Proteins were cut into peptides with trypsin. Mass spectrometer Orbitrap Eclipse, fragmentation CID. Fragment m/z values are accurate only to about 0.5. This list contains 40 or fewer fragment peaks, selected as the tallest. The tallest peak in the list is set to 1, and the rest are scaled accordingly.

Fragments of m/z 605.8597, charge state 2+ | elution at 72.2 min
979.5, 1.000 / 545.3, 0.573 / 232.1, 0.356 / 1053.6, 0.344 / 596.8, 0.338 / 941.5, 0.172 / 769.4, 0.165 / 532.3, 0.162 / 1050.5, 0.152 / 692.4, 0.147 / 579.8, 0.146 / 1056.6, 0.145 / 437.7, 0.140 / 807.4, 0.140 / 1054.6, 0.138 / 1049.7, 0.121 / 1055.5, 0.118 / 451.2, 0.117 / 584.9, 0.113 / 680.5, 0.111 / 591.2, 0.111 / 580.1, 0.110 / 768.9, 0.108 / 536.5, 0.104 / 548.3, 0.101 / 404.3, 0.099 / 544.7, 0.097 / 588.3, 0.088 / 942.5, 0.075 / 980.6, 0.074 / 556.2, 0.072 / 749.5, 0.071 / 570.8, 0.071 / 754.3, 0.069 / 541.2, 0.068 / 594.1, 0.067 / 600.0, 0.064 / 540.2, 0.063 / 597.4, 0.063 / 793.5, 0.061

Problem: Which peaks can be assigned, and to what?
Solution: 979.5: b6, 232.1: y2, 596.8: precursor-H2O++, 807.4: y7, 680.5: b3, 404.3: b1, 980.6: b6 13C, 793.5: b4

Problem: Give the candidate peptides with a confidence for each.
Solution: [+304.2071]-VLYLADGR
Posterior probability: 0.95
Other contenders: none in contention

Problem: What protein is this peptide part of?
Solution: Methionine ABC transporter ATP-binding protein (KY5_3312c, A0A291Q956), residues 228 to 235; the same sequence is also encoded elsewhere (other genes: 1).

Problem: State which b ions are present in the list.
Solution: b1, b3, b4 and b6.